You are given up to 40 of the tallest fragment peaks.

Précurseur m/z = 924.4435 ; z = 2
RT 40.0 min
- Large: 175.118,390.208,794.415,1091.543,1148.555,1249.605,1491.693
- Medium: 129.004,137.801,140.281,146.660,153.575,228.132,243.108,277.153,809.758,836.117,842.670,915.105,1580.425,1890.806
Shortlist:
#1 VGAENQTGPAEYQISQR (0.99)
Modifications: none | Theoretical neutral mass: 1846.8810 Da | Backbone bonds with an ion: 8 of 16 | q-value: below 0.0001 | From protein: Pup deamidase/depupylase (dop, A0A0K2GGI6) | Precursor neutral mass: 1846.872 Da | Order not fixed by the main ion series: V1-A3, N5-Q6, P9-E11, Y12-I14, S15-Q16
Peak assignments: y1 = 175.118, b3 = 228.132, internal NQ = 243.108, y3 = 390.208, y6 = 794.415, y9 = 1091.543, y10 = 1148.555, y11 = 1249.605, y13 = 1491.693

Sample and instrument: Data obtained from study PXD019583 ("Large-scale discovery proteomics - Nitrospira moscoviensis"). The sample material stems from Nitrospira moscoviensis. The protease here was trypsin. Spectra were acquired on Q Exactive.